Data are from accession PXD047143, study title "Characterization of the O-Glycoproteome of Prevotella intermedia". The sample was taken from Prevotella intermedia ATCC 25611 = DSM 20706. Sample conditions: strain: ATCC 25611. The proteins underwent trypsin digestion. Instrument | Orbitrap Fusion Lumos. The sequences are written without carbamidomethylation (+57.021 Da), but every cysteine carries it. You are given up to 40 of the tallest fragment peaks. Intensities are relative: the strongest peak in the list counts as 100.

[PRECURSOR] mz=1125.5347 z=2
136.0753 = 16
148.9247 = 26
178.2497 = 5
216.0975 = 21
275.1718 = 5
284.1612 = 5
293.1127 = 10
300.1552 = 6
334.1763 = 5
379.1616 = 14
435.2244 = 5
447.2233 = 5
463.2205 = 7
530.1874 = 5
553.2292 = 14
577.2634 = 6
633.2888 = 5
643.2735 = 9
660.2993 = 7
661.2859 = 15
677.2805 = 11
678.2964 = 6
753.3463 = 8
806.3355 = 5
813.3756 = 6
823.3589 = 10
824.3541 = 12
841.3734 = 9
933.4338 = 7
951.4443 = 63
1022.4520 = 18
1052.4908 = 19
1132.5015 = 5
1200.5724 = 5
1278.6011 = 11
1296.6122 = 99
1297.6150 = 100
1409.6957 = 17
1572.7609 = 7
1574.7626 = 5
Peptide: TNYEGLYIPFTPTSIM(+31.99)DGAK
Probability correct: 0.90
Chemical formula: C101H152N22O34S | Precursor mass error: -0.6 ppm | Intensity explained: 80% | Neutral mass: 2249.055 Da
Fragment annotation:
* 275.17 = y3+
* 553.23 = y5+
* 753.35 = y7+
* 951.44 = y9+
* 1052.49 = y10+
* 1296.61 = y12+
* 1409.70 = y13+
* 1572.76 = y14+
* 216.10 = b2+
* 379.16 = b3+
* 841.37 = b7+
* 933.43 = y9-H2O+
* 1278.60 = y12-H2O+
* 660.30 = b6-H2O+
* 661.29 = b6-NH3+
* 823.36 = b7-H2O+
* 813.38 = a7+
* 293.11 = internal YE
* 300.16 = internal EGL
* 334.18 = internal GLY
* 447.22 = internal FTPT
* 463.22 = internal YEGL
* 677.28 = internal PTSIM(+31.99)D
* 136.08 = imm Y
* 1297.62 = y12+ isotope